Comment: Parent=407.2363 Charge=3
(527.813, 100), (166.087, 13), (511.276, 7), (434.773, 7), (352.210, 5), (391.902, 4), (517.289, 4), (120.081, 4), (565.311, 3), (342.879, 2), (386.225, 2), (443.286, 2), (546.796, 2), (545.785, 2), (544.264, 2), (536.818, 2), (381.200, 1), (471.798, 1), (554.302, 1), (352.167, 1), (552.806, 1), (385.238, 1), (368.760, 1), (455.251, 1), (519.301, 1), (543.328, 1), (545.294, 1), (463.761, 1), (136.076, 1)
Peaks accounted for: {"527.813": "b9++", "166.087": "y1", "434.773": "b8++", "120.081": "immonium F", "352.167": "y2", "385.238": "b7++", "519.301": "b9-NH3++", "545.294": "y9-NH3++"}
Rank 1: IRKKGADVWF 90%
Monoisotopic mass: 1218.6873 Da | Error: -0.2 ppm | Backbone bonds with an ion: 3 of 9 | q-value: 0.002 | From protein: Protein S100-A8 (S100A8, P05109) | Taxon: Homo sapiens | Neutral mass: 1218.687 Da

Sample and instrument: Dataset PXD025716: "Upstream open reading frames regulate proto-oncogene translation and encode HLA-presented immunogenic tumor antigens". The origin of the sample is Homo sapiens. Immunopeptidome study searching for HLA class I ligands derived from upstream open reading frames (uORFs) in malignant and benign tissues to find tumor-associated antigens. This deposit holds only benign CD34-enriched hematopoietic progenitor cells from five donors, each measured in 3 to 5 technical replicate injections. Sample details: material: CD34-enriched hematopoietic progenitor cells from mobilized blood; clinical group: benign (no hematological malignancy); extract: HLA class I peptides (W6/32 immunoaffinity); method: nano-LC-MS/MS, Orbitrap Fusion Lumos, CID, positive. Enzyme field: none; sample not digested. MS/MS fragmentation: CID.